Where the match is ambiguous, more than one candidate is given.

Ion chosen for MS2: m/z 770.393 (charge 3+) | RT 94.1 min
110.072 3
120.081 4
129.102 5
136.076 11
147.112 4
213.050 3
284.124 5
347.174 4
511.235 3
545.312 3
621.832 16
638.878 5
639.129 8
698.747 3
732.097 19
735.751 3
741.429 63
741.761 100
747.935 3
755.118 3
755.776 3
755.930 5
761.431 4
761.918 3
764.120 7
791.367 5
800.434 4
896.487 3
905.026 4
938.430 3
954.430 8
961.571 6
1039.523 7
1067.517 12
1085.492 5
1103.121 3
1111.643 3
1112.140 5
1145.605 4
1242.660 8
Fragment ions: 147.112 y(1) +K | 347.174 y(3) +PC | 800.434 y(8) | 1145.605 y(11) +PTF | 1242.660 y(12) +P | 621.832 y(12)²⁺ | 791.367 b(7) | 954.430 b(8) +Y | 1067.517 b(9) +L | 129.102 y(1)-H2O | 1039.523 a(9) | 120.081 imm F | 136.076 imm Y
Top hit: ERTGPSYYLPPTFPVASVPCK (0.90)
Molecular formula: C107H161N25O30S
Share of listed intensity explained: 25%
Organism: Mus musculus
Measured neutral mass: 2308.157 Da

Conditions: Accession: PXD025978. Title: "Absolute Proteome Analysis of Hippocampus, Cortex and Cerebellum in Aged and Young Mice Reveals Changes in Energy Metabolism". The analysed material came from Mus musculus. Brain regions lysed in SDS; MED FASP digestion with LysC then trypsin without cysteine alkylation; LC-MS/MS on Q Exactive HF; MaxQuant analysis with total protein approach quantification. The sample: strain: C57BL/10J; extract: SDS lysate, MED FASP LysC and trypsin digest. The digestion used trypsin. For these measurements the instrument was Q Exactive HF and fragmentation was done by HCD.